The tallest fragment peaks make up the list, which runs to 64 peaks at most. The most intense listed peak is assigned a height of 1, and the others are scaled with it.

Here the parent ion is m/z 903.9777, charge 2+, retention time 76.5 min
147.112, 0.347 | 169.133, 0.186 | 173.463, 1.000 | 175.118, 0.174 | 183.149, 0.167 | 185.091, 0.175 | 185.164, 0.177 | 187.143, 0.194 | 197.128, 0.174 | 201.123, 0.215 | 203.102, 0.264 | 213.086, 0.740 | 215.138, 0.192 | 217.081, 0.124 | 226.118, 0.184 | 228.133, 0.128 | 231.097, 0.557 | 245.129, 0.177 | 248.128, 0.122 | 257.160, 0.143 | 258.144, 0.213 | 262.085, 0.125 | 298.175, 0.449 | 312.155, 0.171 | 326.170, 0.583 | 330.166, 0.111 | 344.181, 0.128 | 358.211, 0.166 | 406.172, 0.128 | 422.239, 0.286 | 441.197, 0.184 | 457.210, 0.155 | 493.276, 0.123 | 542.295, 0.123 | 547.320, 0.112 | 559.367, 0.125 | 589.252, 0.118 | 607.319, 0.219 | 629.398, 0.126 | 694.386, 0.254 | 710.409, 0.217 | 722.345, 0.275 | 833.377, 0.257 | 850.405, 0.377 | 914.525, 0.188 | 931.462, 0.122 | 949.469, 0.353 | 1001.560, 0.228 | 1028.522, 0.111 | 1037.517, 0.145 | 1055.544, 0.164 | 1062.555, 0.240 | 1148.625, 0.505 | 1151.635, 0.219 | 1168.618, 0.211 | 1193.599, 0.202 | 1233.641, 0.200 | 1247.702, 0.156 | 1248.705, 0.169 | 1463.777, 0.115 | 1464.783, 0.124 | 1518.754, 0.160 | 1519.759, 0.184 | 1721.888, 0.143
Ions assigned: 147.112 y_1 +K, 629.398 y_7, 914.525 y_10 +GDI, 1001.560 y_11 +S, 1148.625 y_12 +F, 1247.702 y_13 +V, 1463.777 y_15 +SE, 231.097 b_2 +TE, 344.181 b_3 +I, 213.086 b_2-H2O, 326.170 b_3-H2O, 203.102 a_2, 312.155 internal EIS-H2O, 330.166 internal EIS, 1248.705 y_13+i, 1464.783 y_15+i
Potential peptides:
* TEISEVFSGDIAGAIGLK - 0.90
Molecular formula: C80H131N19O28; Theoretical neutral mass: 1805.9411 Da; Explained intensity: 31%; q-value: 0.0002; Precursor neutral mass: 1805.941 Da

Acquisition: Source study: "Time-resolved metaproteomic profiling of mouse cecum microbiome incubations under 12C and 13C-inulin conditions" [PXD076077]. Protease used: trypsin. Measured on Orbitrap Fusion (HCD).